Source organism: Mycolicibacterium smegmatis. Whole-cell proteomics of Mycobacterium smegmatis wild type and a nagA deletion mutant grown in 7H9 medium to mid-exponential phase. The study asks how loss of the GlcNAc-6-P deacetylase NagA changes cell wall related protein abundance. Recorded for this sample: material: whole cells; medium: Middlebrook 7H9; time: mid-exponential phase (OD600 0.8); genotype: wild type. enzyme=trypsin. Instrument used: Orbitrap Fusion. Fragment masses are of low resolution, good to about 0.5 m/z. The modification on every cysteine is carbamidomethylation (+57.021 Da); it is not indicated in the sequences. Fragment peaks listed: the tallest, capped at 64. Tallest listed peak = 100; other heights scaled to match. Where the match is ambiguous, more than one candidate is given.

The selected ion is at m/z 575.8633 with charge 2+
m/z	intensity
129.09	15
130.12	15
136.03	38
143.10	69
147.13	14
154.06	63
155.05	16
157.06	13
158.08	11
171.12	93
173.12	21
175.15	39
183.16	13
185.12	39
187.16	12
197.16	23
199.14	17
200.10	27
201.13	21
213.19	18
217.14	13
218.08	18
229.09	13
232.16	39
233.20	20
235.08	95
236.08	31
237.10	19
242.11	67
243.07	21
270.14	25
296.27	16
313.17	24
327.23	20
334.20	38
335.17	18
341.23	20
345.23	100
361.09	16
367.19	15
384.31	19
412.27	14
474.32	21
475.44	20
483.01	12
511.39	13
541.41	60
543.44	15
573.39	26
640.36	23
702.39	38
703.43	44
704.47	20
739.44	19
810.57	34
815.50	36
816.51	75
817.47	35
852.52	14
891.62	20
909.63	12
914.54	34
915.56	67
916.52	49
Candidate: GLAVAVVPVPTK (99%)
Modifications: none; Monoisotopic mass: 1149.7121 Da; Precursor error: -0.1 ppm; Intensity explained: 34%; Backbone bonds with an ion: 8 of 11; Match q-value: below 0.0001; Neutral mass: 1149.712 Da
Ions assigned: 147.13 [y1 +K] | 345.23 [y3 +PT] | 541.41 [y5 +PV] | 640.36 [y6 +V] | 739.44 [y7 +V] | 810.57 [y8 +A] | 909.63 [y9 +V] | 171.12 [b2 +GL] | 242.11 [b3 +A] | 341.23 [b4 +V] | 412.27 [b5 +A] | 511.39 [b6 +V] | 129.09 [y1-H2O] | 130.12 [y1-NH3] | 327.23 [y3-H2O] | 891.62 [y9-H2O] | 143.10 [a2] | 313.17 [a4] | 384.31 [a5]